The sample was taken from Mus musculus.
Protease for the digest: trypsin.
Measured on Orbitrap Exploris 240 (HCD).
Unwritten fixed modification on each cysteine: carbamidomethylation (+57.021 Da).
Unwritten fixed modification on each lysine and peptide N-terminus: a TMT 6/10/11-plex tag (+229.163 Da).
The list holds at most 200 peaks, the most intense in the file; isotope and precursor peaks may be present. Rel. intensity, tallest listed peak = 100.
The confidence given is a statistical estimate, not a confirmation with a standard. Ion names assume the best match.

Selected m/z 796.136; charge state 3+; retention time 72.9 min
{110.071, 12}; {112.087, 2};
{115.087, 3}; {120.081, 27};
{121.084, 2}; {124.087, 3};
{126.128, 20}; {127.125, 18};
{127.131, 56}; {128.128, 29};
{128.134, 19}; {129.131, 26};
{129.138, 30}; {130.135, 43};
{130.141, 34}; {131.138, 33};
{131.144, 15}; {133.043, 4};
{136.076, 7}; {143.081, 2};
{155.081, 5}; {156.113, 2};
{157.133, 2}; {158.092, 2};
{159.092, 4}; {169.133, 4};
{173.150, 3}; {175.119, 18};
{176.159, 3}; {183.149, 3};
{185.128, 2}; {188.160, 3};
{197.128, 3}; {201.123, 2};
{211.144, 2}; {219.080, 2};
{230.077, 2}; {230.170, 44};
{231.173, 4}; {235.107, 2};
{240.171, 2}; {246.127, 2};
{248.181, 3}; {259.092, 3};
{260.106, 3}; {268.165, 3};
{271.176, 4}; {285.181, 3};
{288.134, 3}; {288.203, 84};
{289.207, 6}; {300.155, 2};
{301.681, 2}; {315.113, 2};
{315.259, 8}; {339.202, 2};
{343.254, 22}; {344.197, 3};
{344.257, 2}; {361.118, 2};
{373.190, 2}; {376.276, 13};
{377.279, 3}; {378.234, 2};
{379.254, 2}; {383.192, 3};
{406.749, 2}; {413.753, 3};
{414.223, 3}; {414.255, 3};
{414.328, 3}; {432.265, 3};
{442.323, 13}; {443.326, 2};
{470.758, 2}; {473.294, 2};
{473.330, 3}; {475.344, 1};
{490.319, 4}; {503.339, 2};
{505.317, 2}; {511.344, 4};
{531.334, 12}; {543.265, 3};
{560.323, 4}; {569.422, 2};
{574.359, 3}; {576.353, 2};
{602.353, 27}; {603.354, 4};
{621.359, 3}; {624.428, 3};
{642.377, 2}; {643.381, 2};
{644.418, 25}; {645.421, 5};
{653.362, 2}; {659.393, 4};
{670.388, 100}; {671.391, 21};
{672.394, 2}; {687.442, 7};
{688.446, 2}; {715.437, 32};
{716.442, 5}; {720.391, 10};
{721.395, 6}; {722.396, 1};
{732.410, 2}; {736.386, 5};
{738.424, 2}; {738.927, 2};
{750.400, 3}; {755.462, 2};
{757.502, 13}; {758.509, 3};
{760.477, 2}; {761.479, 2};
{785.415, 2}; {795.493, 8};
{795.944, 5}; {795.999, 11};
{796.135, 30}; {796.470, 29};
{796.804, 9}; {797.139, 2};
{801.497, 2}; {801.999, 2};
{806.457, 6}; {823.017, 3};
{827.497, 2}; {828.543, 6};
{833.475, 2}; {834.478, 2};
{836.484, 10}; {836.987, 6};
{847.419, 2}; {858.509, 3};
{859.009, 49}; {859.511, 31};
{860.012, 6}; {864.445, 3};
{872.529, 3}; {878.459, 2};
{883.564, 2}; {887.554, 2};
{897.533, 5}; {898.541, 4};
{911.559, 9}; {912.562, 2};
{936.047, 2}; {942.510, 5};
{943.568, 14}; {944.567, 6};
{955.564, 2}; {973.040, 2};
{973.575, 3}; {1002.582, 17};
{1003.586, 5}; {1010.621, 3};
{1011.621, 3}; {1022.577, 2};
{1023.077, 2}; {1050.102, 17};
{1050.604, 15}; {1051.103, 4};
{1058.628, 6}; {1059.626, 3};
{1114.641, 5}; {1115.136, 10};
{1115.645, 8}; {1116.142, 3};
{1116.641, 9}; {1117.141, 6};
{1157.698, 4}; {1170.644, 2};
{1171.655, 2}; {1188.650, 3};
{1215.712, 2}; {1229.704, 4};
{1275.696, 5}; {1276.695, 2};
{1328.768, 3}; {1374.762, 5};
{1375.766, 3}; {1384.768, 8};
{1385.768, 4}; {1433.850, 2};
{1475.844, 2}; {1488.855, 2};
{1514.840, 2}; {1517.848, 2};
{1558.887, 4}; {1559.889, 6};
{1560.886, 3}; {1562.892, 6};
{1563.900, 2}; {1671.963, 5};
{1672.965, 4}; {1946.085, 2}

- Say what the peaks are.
  R-17 immonium 112.087, F immonium 120.081, F immonium isotope 121.084, reporter 126.128, reporter 127.125, reporter 127.131, reporter 128.128, reporter 128.134, reporter 129.131, reporter 129.138, reporter 130.135, reporter 130.141, reporter 131.138, reporter 131.144, C(cam) immonium 133.043, int. PG 155.081, y1-17 158.092, int. PV-28 169.133, y1 175.119, int. LP-28 183.149, int. PV 197.128, int. LP 211.144, whole tag 230.170, whole tag isotope 231.173, int. VC 260.106, int. PGL 268.165, y2-17 271.176, y2 288.203, y2 isotope 289.207, a1 315.259, b1 343.254, int. PVF 344.197, b1 isotope 344.257, int. VCL 373.190, int. DPGL 383.192, a2 414.328, b2 442.323, b2 isotope 443.326, int. KD 473.294, int. SKD 560.323, a3 574.359, b3 602.353, b3 isotope 603.354, y6-17 653.362, int. VSKD 659.393, y6 670.388, y6 isotope 671.391, y6 2nd isotope 672.394, a4 687.442, a4 isotope 688.446, b4 715.437, b4 isotope 716.442, y11^2+ 738.424, y11^2+ isotope 738.927, y7 785.415, p^3+ 796.135, p^3+ isotope 796.470, p^3+ 2nd isotope 796.804, p^3+ 3rd isotope 797.139, b10^2+ 801.497, b10^2+ isotope 801.999, y13^2+ 836.484, y13^2+ isotope 836.987, b11^2+ 859.009, b11^2+ isotope 859.511, b11^2+ 2nd isotope 860.012, a6 883.564, int. PVFVSK 887.554, b6 911.559, b6 isotope 912.562, b13^2+ 936.047, y15^2+ 973.040, y16^2+ 1022.577, y16^2+ isotope 1023.077, b15^2+ 1050.102, b15^2+ isotope 1050.604, b15^2+ 2nd isotope 1051.103, b7 1058.628, b7 isotope 1059.626, b8 1157.698, y9 1229.704, y10 1328.768, y11 1475.844, y13 1671.963, y13 isotope 1672.965

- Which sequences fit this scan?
  LVCLPVFVSKDPGLDLR
Confidence: 0.99

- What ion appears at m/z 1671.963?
  At m/z 1671.963 the ion is y13, which denotes the last 13 residues (PVFVSKDPGLDLR), charge 1+.

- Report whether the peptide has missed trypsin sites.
  The number of missed sites is 1: after K10.

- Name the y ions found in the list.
  y1, y2, y6, y7, y9, y10, y11, y13, y15 and y16.

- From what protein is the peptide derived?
  Ester hydrolase C11orf54 homolog (Q91V76), residues 247 to 263 (other genes whose proteins hold it: 1).